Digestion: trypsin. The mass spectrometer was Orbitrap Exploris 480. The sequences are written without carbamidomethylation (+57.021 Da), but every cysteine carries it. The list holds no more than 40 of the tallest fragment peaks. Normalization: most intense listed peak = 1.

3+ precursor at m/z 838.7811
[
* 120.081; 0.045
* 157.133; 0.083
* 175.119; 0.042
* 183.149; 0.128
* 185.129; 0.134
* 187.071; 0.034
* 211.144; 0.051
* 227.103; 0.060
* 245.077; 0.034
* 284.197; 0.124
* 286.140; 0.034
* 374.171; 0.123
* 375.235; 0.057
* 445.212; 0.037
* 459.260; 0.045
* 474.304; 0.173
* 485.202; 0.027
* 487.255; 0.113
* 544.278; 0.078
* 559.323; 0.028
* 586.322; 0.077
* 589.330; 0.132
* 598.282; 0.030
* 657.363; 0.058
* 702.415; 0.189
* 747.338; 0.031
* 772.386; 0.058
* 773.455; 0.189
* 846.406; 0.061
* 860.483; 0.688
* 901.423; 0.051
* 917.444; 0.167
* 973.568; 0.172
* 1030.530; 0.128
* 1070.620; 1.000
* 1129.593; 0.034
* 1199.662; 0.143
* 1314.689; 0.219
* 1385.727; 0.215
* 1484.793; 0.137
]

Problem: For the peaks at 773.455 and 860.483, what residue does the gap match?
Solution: Gap: 87.028 | Match: serine (S) | Residue mass: 87.032

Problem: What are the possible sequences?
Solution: ALVMEPEFIVADEPISALDVSIR
Confidence in the match: 99%

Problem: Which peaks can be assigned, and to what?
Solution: 175.119 is y1, 375.235 is y3, 474.304 is y4, 589.330 is y5, 702.415 is y6, 773.455 is y7, 860.483 is y8, 973.568 is y9, 1070.620 is y10, 1199.662 is y11, 1314.689 is y12, 1385.727 is y13, 1484.793 is y14, 185.129 is b2, 284.197 is b3, 544.278 is b5, 917.444 is b8, 1030.530 is b9, 1129.593 is b10, 157.133 is a2, 183.149 is int. PI-CO, 187.071 is int. AD, 211.144 is int. PI, 227.103 is int. EP, 245.077 is int. DE, 286.140 is int. VAD, 374.171 is int. PEF, 487.255 is int. PEFI, 586.322 is int. PEFIV, 657.363 is int. PEFIVA, 120.081 is imm. F